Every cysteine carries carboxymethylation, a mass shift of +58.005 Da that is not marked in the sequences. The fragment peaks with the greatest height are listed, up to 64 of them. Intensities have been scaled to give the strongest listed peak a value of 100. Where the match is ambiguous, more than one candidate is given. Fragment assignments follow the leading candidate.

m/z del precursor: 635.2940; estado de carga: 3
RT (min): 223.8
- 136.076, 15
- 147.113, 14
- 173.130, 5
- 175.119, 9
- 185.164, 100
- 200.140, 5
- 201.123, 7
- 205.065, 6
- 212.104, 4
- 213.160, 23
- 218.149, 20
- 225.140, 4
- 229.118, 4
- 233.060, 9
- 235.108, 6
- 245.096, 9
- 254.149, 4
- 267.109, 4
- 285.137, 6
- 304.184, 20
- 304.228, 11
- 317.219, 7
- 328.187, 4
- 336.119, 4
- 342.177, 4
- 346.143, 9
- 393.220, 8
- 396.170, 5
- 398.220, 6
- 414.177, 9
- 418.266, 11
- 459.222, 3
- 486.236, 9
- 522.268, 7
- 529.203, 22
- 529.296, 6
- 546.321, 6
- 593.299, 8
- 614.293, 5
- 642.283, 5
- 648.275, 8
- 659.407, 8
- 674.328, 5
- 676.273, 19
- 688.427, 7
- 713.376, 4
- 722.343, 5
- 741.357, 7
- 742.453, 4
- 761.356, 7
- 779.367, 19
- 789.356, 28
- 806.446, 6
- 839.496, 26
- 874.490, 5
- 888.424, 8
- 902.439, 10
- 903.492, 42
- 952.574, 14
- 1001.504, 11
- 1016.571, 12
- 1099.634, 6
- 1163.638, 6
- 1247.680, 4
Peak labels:
* 175.119 = y1 +R
* 393.220 = y3 +FA
* 522.268 = y4 +E
* 593.299 = y5 +A
* 722.343 = y6 +E
* 779.367 = y7 +G
* 614.293 = y11^2
* 233.060 = b2 +AC
* 346.143 = b3 +L
* 459.222 = b4 +I
* 761.356 = y7-H2O
* 205.065 = a2
* 136.076 = imm(Y)
Putative peptide: ACLISMGYDLGEAEFAR, probability 0.90
PTMs: only the fixed ones; Elemental formula: C82H126N20O28S2; Calculated mass: 1902.8492 Da; Share of listed intensity explained: 16%; Bond coverage: 10 of 16; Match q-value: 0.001; Measured neutral mass: 1902.860 Da; Residues the ladder does not order: A1-C2, S5-M6, G7-L10, F15-A16
Likely also present: VLDFEHFLPM[+15.9949]LQTVAK (3+), giving y1 147.113, b2 213.160, y2 218.149, y3 317.219, b3 328.187, y4 418.266, y5 546.321, y6 659.407, b6 741.357, y7 806.446, b7 888.424, y8 903.492, b8 1001.504

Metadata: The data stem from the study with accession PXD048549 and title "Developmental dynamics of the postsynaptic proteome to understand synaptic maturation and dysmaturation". Organisms in this study: Callithrix jacchus and Mus musculus. Sample conditions: health: normal; time: adult; extract: postsynaptic density fraction. Proteins were proteolysed with trypsin. The spectra come from Q Exactive HF-X, and fragmentation was by HCD.